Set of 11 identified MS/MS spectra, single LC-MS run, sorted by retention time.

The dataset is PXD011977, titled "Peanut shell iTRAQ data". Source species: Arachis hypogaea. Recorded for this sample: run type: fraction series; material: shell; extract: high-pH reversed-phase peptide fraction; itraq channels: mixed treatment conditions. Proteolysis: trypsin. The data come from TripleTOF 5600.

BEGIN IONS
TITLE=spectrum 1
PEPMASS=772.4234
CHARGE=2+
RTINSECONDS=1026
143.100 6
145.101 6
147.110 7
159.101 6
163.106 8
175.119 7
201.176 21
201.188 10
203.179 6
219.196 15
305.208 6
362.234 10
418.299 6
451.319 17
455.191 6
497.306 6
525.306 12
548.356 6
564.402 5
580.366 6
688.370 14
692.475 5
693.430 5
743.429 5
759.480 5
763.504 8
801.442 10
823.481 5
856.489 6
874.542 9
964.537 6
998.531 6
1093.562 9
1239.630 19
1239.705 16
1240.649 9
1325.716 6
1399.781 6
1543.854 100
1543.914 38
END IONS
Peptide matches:
1. [+304.2054]-GYYIYEK[+304.2054] (0.99)
What each peak is:
- 362.234: b1
- 451.319: y1
- 497.306: a2
- 525.306: b2
- 580.366: y2
- 688.370: b3
- 743.429: y3
- 801.442: b4
- 1093.562: b6

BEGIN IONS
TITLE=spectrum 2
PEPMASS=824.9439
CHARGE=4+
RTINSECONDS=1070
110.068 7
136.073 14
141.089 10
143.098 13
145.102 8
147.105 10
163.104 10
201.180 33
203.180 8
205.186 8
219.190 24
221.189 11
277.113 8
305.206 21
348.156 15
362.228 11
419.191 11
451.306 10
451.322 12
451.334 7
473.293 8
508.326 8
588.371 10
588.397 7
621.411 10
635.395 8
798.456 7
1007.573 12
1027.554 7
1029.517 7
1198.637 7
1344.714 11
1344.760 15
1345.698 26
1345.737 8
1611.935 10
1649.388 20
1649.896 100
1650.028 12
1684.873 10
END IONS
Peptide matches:
1. [+42.0106]-AYAAMK[+304.2054]PTK[+304.2054]PGLEESQDQIHK[+304.2054] (0.90)
What each peak is:
- 348.156: b3
- 419.191: b4
- 451.322: y1
- 588.371: y2
- 798.456: b9-NH3²⁺
- 1007.573: y19³⁺
- 1684.873: y12

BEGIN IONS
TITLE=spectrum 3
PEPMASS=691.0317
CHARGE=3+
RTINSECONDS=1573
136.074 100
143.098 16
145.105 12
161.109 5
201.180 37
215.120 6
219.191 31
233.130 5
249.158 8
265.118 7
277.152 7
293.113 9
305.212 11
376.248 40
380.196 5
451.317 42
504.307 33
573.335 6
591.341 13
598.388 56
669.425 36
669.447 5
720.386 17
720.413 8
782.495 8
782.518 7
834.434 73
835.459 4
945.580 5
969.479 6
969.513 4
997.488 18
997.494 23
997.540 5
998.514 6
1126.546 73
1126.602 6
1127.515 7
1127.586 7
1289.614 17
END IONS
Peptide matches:
1. [+304.2054]-AQSENYEYLAFK[+304.2054] (0.99)
What each peak is:
- 136.074: Imm-Y
- 265.118: int. YE-CO
- 293.113: int. YE
- 305.212: tag ion
- 376.248: b1
- 451.317: y1
- 504.307: b2
- 573.335: b3-H2O
- 591.341: b3
- 598.388: y2
- 669.425: y3
- 720.386: b4
- 782.518: y4
- 834.434: b5
- 945.580: y5
- 997.488: b6
- 1126.546: b7
- 1289.614: b8

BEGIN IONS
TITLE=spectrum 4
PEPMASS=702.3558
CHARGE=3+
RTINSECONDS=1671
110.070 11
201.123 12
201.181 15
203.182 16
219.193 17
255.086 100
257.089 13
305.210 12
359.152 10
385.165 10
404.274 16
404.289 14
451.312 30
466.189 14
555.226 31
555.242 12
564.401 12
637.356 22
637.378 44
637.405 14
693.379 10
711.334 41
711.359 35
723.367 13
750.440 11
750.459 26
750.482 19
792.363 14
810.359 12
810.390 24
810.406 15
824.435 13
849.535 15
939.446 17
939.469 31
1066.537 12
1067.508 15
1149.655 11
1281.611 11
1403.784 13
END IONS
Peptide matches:
1. [+304.2054]-TSDDSLSGVDISSFSAGR (0.90)
What each peak is:
- 305.210: tag ion
- 711.334: y7
- 792.363: b5-H2O
- 810.390: b5
- 824.435: y8
- 939.446: y9
- 1067.508: b8
- 1281.611: b10

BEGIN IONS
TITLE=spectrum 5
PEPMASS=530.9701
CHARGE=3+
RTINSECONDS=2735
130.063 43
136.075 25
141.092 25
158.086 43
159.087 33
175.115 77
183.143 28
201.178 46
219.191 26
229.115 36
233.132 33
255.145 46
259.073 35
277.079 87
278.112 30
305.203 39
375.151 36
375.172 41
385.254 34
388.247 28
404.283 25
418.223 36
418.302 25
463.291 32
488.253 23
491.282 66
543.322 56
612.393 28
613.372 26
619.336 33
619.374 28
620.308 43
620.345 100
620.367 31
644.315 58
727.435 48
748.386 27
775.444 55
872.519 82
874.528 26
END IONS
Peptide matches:
1. [+304.2054]-WEVPYNLLPR (0.90)
What each peak is:
- 136.075: Imm-Y
- 255.145: y2-NH3
- 385.254: y3
- 463.291: a1
- 612.393: y5
- 620.345: b2
- 775.444: y6

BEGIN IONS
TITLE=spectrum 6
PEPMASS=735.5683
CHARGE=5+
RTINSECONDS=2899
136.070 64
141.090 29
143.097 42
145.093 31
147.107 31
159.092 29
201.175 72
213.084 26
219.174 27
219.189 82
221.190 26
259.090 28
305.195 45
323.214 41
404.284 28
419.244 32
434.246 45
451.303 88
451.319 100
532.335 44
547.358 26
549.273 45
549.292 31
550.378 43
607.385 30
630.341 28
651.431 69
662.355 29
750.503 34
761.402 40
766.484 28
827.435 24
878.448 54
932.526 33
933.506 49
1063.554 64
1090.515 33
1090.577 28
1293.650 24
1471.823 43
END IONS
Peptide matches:
1. [+304.2054]-EDITDPDYQNASYVFYDENLNLVTVK[+304.2054] (0.90)
What each peak is:
- 434.246: b1
- 451.319: y1
- 549.273: b2
- 550.378: y2
- 651.431: y3
- 662.355: b3
- 750.503: y4
- 878.448: b5
- 1090.515: b7

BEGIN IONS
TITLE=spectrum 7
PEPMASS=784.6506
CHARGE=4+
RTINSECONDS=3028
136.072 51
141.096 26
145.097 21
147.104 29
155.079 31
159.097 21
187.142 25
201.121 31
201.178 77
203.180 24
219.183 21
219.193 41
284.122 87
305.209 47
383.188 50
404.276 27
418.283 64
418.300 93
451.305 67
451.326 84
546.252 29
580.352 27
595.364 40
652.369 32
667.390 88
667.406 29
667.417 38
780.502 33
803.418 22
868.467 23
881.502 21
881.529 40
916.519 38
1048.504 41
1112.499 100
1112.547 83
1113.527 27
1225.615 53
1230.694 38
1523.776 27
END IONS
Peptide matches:
1. [+304.2054]-ISM[+15.9949]SEEDLLNAPGEVYSVTLSEK[+304.2054] (0.90)
What each peak is:
- 418.300: b1
- 451.326: y1
- 580.352: y2
- 652.369: b3
- 667.390: y3
- 881.529: y5
- 1112.499: b7
- 1225.615: b8
- 1230.694: y8
- 1523.776: b11

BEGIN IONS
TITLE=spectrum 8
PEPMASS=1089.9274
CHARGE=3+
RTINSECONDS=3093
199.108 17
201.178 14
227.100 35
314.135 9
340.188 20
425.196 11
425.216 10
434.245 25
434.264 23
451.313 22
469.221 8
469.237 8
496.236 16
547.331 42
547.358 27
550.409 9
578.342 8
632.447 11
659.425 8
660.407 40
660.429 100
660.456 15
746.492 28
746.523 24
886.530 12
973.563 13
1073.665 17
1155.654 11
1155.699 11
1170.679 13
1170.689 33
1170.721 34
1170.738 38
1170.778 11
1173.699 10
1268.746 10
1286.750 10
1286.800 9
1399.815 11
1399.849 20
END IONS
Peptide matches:
1. [+304.2054]-ELIPESVTIIPELEETPPTEPVVK[+304.2054] (0.90)
What each peak is:
- 199.108: int. TP
- 314.135: int. PES
- 340.188: int. IPE
- 434.264: b1
- 451.313: y1
- 469.237: int. PELE
- 547.331: b2
- 632.447: a3
- 660.429: b3
- 746.523: y4
- 886.530: b5
- 973.563: b6
- 1073.665: y7
- 1155.654: b8-H2O
- 1170.689: y8
- 1173.699: b8
- 1268.746: b9-H2O
- 1286.750: b9
- 1399.849: b10

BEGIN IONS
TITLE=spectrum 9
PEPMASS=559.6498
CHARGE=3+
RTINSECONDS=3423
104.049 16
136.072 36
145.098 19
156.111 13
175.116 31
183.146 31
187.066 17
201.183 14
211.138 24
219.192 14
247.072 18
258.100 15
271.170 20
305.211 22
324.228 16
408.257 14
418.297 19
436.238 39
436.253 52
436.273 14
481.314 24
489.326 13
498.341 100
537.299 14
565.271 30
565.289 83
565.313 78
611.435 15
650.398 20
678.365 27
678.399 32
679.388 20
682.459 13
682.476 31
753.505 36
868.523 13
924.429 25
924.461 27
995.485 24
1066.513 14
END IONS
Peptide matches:
1. [+304.2054]-MELMDAALPLLR (0.99)
What each peak is:
- 175.116: y1
- 305.211: tag ion
- 324.228: int. LPL
- 408.257: a1
- 436.253: b1
- 481.314: y4-NH3
- 498.341: y4
- 537.299: a2
- 565.289: b2
- 611.435: y5
- 682.459: y6
- 753.505: y7
- 868.523: y8
- 924.461: b5
- 995.485: b6
- 1066.513: b7

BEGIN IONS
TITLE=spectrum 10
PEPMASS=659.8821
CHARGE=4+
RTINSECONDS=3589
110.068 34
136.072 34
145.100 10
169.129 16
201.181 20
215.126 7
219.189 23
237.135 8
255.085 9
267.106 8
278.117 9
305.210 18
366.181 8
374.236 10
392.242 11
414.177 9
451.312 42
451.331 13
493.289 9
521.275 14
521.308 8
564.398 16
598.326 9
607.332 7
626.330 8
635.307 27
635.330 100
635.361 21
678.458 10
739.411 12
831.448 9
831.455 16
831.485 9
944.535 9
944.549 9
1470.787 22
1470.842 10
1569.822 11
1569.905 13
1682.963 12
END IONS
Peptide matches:
1. [+304.2054]-SENPVILFEHVLLYNLK[+304.2054] (0.99)
What each peak is:
- 305.210: tag ion
- 392.242: b1
- 414.177: int. FEH
- 451.312: y1
- 493.289: a2
- 564.398: y2
- 607.332: a3
- 635.330: b3
- 678.458: y3
- 831.448: b5
- 944.535: b6
- 944.549: y13-NH3²⁺
- 1470.787: b10
- 1682.963: b12

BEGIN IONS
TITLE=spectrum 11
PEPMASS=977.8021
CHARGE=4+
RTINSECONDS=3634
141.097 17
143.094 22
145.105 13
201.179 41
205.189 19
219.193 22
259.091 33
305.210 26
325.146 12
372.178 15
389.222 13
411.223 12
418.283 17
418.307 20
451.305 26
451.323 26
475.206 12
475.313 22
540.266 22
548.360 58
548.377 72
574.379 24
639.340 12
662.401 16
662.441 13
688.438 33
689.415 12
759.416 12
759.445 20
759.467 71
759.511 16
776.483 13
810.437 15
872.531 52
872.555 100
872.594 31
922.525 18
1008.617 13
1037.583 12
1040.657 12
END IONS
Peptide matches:
1. [+304.2054]-IGVNAIPAIEEVNIFK[+304.2054]DDVVIQFLNPK[+304.2054] (0.90)
What each peak is:
- 372.178: int. IEE
- 389.222: int. IQF
- 411.223: int. PAIE
- 451.323: y1
- 475.313: b2
- 540.266: int. PAIEE
- 548.377: y2
- 574.379: b3
- 639.340: int. PAIEEV
- 662.401: y3
- 688.438: b4
- 759.467: b5
- 810.437: int. FK[+304.2054]DD
- 872.555: b6
- 1040.657: b8